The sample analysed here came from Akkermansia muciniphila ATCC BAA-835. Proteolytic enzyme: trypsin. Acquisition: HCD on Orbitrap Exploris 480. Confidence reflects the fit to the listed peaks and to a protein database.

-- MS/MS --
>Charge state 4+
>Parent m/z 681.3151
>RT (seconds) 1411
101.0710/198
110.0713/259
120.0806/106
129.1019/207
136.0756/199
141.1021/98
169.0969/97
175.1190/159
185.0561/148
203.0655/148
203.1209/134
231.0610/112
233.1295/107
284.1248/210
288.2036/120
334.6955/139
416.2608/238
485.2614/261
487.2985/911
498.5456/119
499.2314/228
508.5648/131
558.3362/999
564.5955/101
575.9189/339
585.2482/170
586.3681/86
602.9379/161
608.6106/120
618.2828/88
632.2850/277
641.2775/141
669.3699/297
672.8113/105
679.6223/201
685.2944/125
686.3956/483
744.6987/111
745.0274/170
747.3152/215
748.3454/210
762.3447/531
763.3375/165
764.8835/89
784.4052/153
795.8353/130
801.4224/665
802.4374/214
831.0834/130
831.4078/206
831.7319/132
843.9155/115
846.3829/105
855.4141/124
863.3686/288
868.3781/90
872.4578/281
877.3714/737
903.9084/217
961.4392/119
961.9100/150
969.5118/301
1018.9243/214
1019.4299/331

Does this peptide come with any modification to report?
No, there is none to report.

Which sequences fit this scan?
- DDPYHSSPHWRDPYPADQAAQIR | almost certain, 99%

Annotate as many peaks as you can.
- 175.1190: y1
- 288.2036: y2
- 416.2608: y3
- 487.2985: y4
- 558.3362: y5
- 686.3956: y6
- 801.4224: y7
- 872.4578: y8
- 969.5118: y9
- 485.2614: y9²⁺
- 843.9155: y14²⁺
- 744.6987: y19³⁺
- 831.4078: y21³⁺
- 231.0610: b2
- 747.3152: b12²⁺
- 498.5456: b12³⁺
- 795.8353: b13²⁺
- 877.3714: b14²⁺
- 585.2482: b14³⁺
- 641.2775: b16³⁺
- 1018.9243: b17²⁺
- 679.6223: b17³⁺
- 669.3699: y6-NH3
- 784.4052: y7-NH3
- 203.0655: a2
- 141.1021: internal PA-CO
- 169.0969: internal PA
- 284.1248: internal PAD
- 101.0710: Q immonium
- 110.0713: H immonium
- 136.0756: Y immonium
- 745.0274: y19³⁺+i
- 1019.4299: b17²⁺+i